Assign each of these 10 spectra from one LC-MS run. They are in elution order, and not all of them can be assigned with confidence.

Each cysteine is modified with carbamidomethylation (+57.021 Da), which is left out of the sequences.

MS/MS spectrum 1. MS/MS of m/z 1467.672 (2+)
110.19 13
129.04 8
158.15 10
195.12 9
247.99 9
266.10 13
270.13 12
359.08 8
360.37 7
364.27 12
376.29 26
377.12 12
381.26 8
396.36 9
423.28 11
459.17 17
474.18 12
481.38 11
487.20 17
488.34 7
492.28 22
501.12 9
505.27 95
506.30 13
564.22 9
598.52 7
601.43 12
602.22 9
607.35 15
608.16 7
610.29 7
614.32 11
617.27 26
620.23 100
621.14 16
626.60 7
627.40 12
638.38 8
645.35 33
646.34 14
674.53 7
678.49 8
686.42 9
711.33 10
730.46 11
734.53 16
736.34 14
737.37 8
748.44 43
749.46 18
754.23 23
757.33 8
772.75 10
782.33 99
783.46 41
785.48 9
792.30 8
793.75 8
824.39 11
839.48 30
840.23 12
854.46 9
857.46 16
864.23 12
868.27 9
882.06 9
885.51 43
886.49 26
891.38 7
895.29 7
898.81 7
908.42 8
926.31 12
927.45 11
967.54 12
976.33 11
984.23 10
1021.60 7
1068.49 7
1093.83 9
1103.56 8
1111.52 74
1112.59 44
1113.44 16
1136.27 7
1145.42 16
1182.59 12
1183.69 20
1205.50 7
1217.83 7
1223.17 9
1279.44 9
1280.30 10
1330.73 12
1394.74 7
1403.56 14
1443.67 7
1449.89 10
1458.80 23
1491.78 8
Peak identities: {"imm. H": 110.19, "a_2": 158.15, "y_2": 247.99, "y_4": 376.29, "b_5": 459.17, "y_5-H2O": 487.20, "y_5": 505.27, "y_5 isotope": 506.30, "a_6": 617.27, "y_6": 620.23, "y_6 isotope": 621.14, "b_6-H2O": 627.40, "b_6": 645.35, "b_6 isotope": 646.34, "y_7-H2O": 730.46, "y_7": 748.44, "y_7 isotope": 749.46, "b_7": 782.33, "b_7 isotope": 783.46, "b_8": 839.48, "y_15 2+": 854.46, "y_8": 885.51, "y_8 isotope": 886.49, "b_9-H2O": 908.42, "b_9": 926.31, "y_10": 1111.52, "y_11": 1182.59, "y_13": 1443.67, "p-H2O 2+": 1458.80, "b_13": 1491.78}
Best candidate: KGGSEWHGSWN(deam)TYFNAPEHKDEGATK
Est. probability: 75%
Runners-up: KGGSEWHGSWNTYFNAPEHKDEGATK selected as M+1 15%

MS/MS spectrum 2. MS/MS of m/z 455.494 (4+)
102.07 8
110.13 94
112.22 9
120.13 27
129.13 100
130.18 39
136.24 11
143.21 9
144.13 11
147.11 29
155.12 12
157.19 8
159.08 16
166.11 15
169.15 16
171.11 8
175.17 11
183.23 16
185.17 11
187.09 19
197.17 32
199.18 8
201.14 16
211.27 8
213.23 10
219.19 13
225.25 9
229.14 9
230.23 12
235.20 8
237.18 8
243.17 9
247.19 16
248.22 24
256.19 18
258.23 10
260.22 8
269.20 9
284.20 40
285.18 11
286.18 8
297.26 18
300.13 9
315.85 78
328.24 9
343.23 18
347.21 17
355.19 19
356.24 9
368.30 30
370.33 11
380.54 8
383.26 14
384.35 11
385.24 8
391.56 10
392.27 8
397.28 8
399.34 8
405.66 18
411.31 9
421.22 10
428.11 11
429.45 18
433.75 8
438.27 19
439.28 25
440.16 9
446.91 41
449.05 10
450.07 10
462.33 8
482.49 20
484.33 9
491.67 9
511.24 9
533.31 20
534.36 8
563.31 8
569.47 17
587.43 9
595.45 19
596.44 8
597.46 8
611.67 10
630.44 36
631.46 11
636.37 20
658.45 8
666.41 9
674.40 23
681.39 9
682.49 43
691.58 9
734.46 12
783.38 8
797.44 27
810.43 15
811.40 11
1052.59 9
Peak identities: {"imm. H": 110.13, "y_1-H2O": 129.13, "y_1": 147.11, "imm. W": 159.08, "a_2": 169.15, "b_2": 197.17, "y_2-H2O": 230.23, "y_2": 248.22, "y_5 2+": 315.85, "b_3": 328.24, "y_3": 347.21, "b_7 2+": 370.33, "b_8 2+": 405.66, "b_4-H2O": 438.27, "b_4-NH3": 439.28, "b_4-NH3 isotope": 440.16, "b_9 2+": 462.33, "y_4": 533.31, "y_4 isotope": 534.36, "b_11 2+": 595.45, "y_5": 630.44, "y_5 isotope": 631.46, "y_12 2+": 682.49, "b_8": 810.43, "b_10": 1052.59}
Best candidate: (+26)-LGMKPGEAIEHPWVTK
Est. probability: 85%

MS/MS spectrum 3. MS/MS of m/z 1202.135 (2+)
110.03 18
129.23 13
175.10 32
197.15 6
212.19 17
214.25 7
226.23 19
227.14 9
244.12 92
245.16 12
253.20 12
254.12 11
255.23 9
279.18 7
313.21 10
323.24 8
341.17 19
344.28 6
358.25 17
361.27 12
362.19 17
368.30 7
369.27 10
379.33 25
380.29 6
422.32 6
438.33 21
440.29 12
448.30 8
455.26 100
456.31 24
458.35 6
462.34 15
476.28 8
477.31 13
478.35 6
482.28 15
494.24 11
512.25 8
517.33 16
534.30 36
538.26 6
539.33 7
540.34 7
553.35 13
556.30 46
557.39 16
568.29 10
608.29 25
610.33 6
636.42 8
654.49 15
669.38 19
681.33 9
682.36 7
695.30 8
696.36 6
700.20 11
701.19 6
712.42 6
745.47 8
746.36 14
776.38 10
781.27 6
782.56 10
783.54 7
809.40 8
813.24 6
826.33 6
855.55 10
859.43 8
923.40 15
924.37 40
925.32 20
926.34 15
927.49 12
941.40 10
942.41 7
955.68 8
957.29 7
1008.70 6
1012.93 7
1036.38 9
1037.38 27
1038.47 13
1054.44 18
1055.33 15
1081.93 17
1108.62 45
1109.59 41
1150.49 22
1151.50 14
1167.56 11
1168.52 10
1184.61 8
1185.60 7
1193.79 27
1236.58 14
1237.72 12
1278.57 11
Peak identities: {"imm. H": 110.03, "a_2": 214.25, "y_2-H2O": 226.23, "y_2": 244.12, "y_3-NH3": 341.17, "y_3": 358.25, "b_3-H2O": 361.27, "b_3-NH3": 362.19, "b_3": 379.33, "b_3 isotope": 380.29, "y_4": 455.26, "y_4 isotope": 456.31, "b_4-H2O": 476.28, "b_4": 494.24, "y_5-H2O": 538.26, "y_5-NH3": 539.33, "y_5": 556.30, "y_5 isotope": 557.39, "y_6": 669.38, "b_5-NH3": 695.30, "b_5": 712.42, "b_6-NH3": 809.40, "b_6": 826.33, "y_8": 855.55, "b_7-H2O": 923.40, "b_7-NH3": 924.37, "b_7-NH3 isotope": 925.32, "b_7": 941.40, "b_7 isotope": 942.41, "y_17 2+": 955.68, "y_18 2+": 1012.93, "b_8-H2O": 1036.38, "b_8-NH3": 1037.38, "b_8-NH3 isotope": 1038.47, "b_8": 1054.44, "b_8 isotope": 1055.33, "y_11": 1108.62, "b_9-NH3": 1150.49, "b_9-NH3 isotope": 1151.50, "b_9": 1167.56, "b_9 isotope": 1168.52, "y_12": 1236.58, "y_12 isotope": 1237.72, "b_10-NH3": 1278.57}
Best candidate: QIHDW(diox)NDLIKPGVSVITPNPK
Est. probability: 90%

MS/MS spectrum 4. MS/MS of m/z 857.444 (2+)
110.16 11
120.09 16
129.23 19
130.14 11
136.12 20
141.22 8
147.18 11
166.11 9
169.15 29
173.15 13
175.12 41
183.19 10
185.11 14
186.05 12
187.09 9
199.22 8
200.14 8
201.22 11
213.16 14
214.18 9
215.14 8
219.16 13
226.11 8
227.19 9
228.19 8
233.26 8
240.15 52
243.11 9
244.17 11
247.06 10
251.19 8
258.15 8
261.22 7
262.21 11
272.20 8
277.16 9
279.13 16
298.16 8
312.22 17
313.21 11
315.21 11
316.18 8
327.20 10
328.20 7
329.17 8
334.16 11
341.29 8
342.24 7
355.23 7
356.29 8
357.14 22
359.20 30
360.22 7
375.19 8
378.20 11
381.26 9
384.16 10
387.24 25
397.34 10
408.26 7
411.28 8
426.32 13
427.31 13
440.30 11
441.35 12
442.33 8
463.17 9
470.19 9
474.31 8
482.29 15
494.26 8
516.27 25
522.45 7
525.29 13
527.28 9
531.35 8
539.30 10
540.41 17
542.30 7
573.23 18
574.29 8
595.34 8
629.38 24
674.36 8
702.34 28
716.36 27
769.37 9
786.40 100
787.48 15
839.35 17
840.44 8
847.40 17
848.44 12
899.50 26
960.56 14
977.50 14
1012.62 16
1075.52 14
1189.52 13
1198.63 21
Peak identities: {"imm. F": 120.09, "a_2": 141.22, "b_2": 169.15, "y_1": 175.12, "b_3": 240.15, "a_4": 359.20, "b_4": 387.24, "b_5": 516.27, "y_4": 531.35, "b_6": 573.23, "b_6 isotope": 574.29, "a_7": 674.36, "b_7": 702.34, "y_7-NH3": 769.37, "y_7": 786.40, "y_7 isotope": 787.48, "y_8": 899.50, "y_9": 1012.62, "y_11": 1198.63}
Best candidate: (+26)-AAAFEGELIPASQIDR
Est. probability: 90%

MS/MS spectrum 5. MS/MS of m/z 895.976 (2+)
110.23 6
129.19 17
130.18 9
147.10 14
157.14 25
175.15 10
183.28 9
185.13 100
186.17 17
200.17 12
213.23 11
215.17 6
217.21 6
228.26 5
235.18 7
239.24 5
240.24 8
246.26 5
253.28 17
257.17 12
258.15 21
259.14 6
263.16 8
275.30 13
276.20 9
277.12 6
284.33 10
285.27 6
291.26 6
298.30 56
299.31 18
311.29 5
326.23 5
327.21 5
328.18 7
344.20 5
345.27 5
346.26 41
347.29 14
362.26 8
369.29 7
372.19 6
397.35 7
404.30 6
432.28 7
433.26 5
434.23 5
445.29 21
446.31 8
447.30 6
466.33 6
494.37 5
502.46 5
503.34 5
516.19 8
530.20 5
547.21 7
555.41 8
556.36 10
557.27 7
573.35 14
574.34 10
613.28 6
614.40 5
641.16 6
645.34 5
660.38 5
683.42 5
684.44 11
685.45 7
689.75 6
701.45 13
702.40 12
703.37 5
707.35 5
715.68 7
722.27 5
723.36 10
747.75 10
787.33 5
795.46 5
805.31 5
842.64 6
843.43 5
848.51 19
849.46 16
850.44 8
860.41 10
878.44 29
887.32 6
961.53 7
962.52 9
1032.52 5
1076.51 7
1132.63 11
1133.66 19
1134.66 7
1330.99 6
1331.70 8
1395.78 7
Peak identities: {"y_1-H2O": 129.19, "y_1": 147.10, "a_2": 157.14, "b_2": 185.13, "y_2-H2O": 257.17, "y_2-NH3": 258.15, "y_2": 275.30, "b_3": 298.30, "y_3-H2O": 328.18, "y_3": 346.26, "a_4": 369.29, "b_4": 397.35, "y_4": 445.29, "y_4 isotope": 446.31, "b_5-NH3": 494.37, "y_5-H2O": 555.41, "y_5-NH3": 556.36, "y_5": 573.35, "y_6-H2O": 683.42, "y_6-NH3": 684.44, "y_6": 701.45, "y_7": 848.51, "y_8": 961.53, "y_10": 1133.66, "y_10 isotope": 1134.66}
Best candidate: IAIVNM(ox)GN(deam)LFQQVAQK
Est. probability: 80%
Runners-up: IAIVNM(ox)GNLFQ(deam)QVAQK 10%; IAIVN(deam)M(ox)GNLFQQVAQK 5%

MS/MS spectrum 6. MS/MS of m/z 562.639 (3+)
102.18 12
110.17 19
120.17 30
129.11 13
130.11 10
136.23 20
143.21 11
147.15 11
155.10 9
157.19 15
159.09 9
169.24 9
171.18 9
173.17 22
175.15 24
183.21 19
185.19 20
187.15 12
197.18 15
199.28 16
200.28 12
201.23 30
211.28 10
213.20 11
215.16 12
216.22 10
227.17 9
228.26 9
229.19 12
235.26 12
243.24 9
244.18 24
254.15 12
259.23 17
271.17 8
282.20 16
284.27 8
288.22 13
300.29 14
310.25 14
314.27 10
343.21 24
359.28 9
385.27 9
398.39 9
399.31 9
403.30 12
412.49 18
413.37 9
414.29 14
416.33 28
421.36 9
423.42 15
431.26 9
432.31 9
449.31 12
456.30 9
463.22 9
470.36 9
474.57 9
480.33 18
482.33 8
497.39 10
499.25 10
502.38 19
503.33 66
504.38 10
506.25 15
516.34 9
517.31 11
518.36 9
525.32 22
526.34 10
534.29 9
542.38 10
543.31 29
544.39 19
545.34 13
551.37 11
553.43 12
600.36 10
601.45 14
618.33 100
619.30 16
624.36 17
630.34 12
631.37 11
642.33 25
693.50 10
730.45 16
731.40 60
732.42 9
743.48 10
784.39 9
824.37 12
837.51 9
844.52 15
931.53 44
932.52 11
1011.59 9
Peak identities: {"a_2": 173.17, "y_1": 175.15, "b_2": 201.23, "y_2-NH3": 271.17, "b_3-H2O": 282.20, "y_2": 288.22, "y_3": 359.28, "y_4": 416.33, "y_5": 503.33, "y_5 isotope": 504.38, "b_5": 543.31, "y_6-H2O": 600.36, "y_6": 618.33, "y_6 isotope": 619.30, "b_6-H2O": 624.36, "b_6": 642.33, "y_7": 731.40, "y_7 isotope": 732.42, "y_14 2+": 743.48, "y_8": 844.52, "y_9": 931.53, "y_9 isotope": 932.52}
Best candidate: EAVNQ(deam)VISLLDSGALR
Est. probability: 70%
Runners-up: EAVN(deam)QVISLLDSGALR 25%

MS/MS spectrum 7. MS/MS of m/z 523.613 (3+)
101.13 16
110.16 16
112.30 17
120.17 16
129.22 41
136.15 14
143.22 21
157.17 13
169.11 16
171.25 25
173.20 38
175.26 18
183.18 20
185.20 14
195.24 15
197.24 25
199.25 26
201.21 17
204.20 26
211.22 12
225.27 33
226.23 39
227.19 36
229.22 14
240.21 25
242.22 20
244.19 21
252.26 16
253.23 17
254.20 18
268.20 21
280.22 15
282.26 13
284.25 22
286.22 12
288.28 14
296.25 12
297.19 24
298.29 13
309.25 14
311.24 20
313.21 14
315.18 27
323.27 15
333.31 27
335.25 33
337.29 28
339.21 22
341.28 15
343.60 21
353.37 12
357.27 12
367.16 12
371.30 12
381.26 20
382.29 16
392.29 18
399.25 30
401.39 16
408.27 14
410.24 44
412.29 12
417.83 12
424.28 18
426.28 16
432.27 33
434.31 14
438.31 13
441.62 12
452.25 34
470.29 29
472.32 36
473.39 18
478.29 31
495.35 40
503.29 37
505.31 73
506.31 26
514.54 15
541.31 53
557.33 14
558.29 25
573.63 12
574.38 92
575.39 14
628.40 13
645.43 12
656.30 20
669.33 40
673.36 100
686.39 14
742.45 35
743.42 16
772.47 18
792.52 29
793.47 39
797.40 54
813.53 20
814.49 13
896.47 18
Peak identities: {"a_2": 173.20, "b_2-H2O": 183.18, "b_2": 201.21, "y_2": 204.20, "y_3-H2O": 315.18, "y_3": 333.31, "b_4 or b_8 2+": 399.25, "y_4": 432.27, "b_5-H2O": 452.25, "b_5": 470.29, "y_5": 503.29, "b_6": 541.31, "y_6-NH3": 557.33, "y_6": 574.38, "y_6 isotope": 575.39, "b_7": 669.33, "y_7": 673.36, "y_8": 772.47, "b_8": 797.40, "b_9": 896.47}
Best candidate: SLTD(-h2o)AAQQVVAAVEGK
Est. probability: 45%
Runners-up: SLT(-h2o)DAAQQVVAAVEGK 30%; S(-h2o)LTDAAQQVVAAVEGK 10%

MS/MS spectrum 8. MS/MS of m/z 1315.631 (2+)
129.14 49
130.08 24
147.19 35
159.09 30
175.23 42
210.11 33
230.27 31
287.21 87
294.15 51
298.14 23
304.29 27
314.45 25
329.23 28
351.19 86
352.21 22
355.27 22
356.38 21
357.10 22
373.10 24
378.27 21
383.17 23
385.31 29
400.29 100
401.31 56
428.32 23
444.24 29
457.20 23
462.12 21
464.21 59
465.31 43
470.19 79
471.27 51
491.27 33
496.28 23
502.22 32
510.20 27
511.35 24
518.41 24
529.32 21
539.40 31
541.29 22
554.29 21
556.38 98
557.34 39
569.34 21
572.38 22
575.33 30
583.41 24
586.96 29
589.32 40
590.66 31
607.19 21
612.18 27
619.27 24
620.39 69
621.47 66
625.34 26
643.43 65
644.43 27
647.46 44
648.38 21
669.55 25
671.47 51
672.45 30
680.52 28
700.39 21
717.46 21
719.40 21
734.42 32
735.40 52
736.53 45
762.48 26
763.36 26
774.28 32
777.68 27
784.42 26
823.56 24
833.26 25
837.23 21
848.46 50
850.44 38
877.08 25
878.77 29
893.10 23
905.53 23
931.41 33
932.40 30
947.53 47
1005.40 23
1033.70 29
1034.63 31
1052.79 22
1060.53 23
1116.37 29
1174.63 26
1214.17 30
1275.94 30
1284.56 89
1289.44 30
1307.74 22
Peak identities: {"y_1-H2O": 129.14, "y_1": 147.19, "y_2": 294.15, "b_2": 298.14, "y_3": 351.19, "y_3 isotope": 352.21, "b_3": 355.27, "y_4": 464.21, "b_4": 470.19, "b_5-NH3": 554.29, "y_6": 620.39, "b_6": 734.42, "y_7": 735.40, "y_8": 848.46, "b_8": 905.53, "a_9": 1005.40, "b_19 2+": 1034.63}
Best candidate: (+26)-DRGDTYNGQFFTSGPLIDGVLGM(ox)K
Est. probability: 65%

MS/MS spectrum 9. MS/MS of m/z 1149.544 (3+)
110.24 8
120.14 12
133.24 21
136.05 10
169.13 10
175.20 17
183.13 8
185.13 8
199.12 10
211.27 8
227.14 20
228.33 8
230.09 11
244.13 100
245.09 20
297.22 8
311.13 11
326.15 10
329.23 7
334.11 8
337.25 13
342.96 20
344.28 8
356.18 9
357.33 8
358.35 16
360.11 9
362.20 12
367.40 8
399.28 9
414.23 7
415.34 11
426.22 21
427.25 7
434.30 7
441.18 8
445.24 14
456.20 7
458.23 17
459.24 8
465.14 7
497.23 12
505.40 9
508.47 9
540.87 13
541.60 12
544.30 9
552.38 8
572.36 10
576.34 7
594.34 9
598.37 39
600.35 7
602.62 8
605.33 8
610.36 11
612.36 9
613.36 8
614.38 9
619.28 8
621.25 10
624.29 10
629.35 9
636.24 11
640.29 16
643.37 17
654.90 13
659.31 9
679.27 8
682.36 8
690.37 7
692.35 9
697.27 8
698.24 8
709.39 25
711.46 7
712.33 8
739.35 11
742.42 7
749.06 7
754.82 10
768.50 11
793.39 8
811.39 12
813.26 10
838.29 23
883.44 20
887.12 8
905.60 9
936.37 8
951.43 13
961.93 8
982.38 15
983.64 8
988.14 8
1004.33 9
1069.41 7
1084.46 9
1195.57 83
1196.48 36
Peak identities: {"imm. H": 110.24, "imm. F": 120.14, "imm. Y": 136.05, "y_1": 175.20, "b_2-NH3": 227.14, "b_2": 244.13, "b_3-NH3": 326.15, "y_3": 360.11, "b_4-NH3": 441.18, "b_4": 458.23, "y_5": 572.36, "y_10 2+": 598.37, "b_5": 621.25, "y_11 2+": 654.90, "y_6-NH3": 692.35, "y_6": 709.39, "y_7": 838.29, "b_7": 883.44, "y_8": 951.43, "b_8": 982.38, "b_9": 1069.41, "y_10": 1195.57, "y_10 isotope": 1196.48}
Best candidate: DQVDYM(ox)DVSTQQVVSVGASLIPFLEHDD(-h2o)ANR
Est. probability: 45%
Runners-up: DQVDYM(ox)DVSTQQVVSVGASLIPFLEHD(-h2o)DANR 45%

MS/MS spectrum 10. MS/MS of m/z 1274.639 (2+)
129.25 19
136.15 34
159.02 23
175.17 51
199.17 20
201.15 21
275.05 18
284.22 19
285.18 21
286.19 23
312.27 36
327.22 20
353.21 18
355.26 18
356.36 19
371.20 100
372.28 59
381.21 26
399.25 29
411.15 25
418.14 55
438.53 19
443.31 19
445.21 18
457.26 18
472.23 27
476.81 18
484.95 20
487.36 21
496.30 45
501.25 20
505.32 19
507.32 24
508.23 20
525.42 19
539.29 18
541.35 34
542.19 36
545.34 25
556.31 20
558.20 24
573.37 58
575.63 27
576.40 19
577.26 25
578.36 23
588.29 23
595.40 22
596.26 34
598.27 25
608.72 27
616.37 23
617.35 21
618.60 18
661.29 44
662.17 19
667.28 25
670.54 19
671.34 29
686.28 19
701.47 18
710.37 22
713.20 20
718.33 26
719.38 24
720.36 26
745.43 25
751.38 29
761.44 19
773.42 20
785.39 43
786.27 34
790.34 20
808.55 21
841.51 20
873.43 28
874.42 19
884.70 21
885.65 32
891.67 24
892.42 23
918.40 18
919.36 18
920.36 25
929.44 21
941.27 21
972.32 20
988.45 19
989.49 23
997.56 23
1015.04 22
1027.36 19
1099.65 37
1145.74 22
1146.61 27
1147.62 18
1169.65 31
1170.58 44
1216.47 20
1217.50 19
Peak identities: {"imm. Y": 136.15, "imm. W": 159.02, "y_1": 175.17, "b_2-H2O": 285.18, "y_3-H2O": 353.21, "y_3": 371.20, "b_3": 418.14, "y_5": 541.35, "b_5": 661.29, "b_5 isotope": 662.17, "b_6": 718.33, "a_7": 761.44, "y_7": 785.39, "b_8": 918.40, "y_9": 997.56, "y_11": 1169.65, "b_11": 1216.47, "b_11 isotope": 1217.50}
Best candidate: (ac)-LFDWGGAENLAYATLVDEGIPVR
Est. probability: 90%

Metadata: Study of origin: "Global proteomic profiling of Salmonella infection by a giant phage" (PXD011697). The sample: organism: Salmonella enterica serovar Typhimurium; material: cells; medium: M9CA medium with glucose. The peptides result from digestion with trypsin. Data acquired on Orbitrap Fusion Lumos. Fragment masses are of low resolution, good to about 0.5 m/z.